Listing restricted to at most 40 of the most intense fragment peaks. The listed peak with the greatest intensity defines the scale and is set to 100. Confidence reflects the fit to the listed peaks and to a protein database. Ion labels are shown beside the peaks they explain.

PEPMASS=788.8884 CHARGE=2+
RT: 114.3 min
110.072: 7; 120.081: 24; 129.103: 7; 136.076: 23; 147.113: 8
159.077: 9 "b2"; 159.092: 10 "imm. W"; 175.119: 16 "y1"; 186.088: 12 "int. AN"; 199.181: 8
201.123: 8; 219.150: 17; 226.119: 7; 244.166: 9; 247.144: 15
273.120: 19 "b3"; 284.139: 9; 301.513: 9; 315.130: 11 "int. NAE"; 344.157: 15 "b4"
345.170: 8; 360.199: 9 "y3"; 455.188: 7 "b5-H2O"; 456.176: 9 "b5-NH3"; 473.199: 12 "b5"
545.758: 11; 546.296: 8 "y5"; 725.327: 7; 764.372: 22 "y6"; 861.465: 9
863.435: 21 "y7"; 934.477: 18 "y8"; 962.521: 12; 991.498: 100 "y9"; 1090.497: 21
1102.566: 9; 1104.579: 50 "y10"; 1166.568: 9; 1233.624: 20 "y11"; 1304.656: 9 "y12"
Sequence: SANAELGAVW[+31.9898]SVGQR (fairly confident)
Theoretical neutral mass: 1575.7641 Da
Error: -1.2 ppm
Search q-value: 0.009
Taxon: Gallus gallus
Order not fixed by the main ion series: S1-A2, S11-V12, G13-Q14

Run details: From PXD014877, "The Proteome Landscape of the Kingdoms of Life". Sample details: organism: Gallus gallus; fraction: high-pH fraction 7. The protease here was trypsin. Acquired on Q Exactive with HCD.